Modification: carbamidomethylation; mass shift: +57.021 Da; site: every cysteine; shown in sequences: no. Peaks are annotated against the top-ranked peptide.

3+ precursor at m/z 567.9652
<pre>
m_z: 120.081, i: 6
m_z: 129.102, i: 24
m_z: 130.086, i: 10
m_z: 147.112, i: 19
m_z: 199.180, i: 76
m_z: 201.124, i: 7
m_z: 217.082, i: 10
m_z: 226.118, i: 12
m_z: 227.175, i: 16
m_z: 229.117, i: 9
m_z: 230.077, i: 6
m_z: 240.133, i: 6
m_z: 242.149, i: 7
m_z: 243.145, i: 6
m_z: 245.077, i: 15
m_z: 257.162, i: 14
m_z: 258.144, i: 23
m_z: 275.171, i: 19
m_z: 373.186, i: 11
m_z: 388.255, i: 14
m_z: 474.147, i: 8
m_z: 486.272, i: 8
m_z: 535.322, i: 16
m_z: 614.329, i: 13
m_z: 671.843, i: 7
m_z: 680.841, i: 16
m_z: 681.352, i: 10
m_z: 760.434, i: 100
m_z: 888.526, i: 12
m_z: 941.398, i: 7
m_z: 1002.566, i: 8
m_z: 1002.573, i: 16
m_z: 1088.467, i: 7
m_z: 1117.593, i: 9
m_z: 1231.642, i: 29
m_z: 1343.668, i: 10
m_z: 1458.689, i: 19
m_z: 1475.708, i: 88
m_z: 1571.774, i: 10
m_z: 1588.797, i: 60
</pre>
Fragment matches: y1 +K at 147.11, y2 +Q at 275.17, y3 +L at 388.26, y4 +F at 535.32, y6 +PQ at 760.43, y7 +K at 888.53, y8 +N at 1002.57, y9 +D at 1117.59, y10 +N at 1231.64, y11^2 +E at 680.84, y12 +D at 1475.71, y13 +L at 1588.80, b2 +IL at 227.18, y1-H2O at 129.10, y1-NH3 at 130.09, y2-H2O at 257.16, y2-NH3 at 258.14, y11-NH3 at 1343.67, y11-H2O^2 at 671.84, y12-NH3 at 1458.69, y13-NH3 at 1571.77, a2 at 199.18, int. LD-CO at 201.12, int. DE-CO at 217.08, int. PQ at 226.12, int. LD at 229.12, int. ND at 230.08, int. LQ at 242.15, int. NK at 243.15, int. DE at 245.08, int. PQF at 373.19, int. DEND at 474.15, int. PQFL at 486.27, int. PQFLQ at 614.33, imm F at 120.08
Rank 1: ILDENDNKPQFLQK
Certainty: near certain
Mods: none
Precursor mass error: +0.2 ppm
Intensity explained: 95%
Backbone bonds with an ion: 12 of 13
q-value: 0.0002
Residues the ladder does not order: P9-Q10

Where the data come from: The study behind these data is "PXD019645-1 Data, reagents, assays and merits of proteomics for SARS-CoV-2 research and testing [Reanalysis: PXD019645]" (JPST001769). The sample was digested using trypsin. Instrument for these spectra: Orbitrap Fusion Lumos.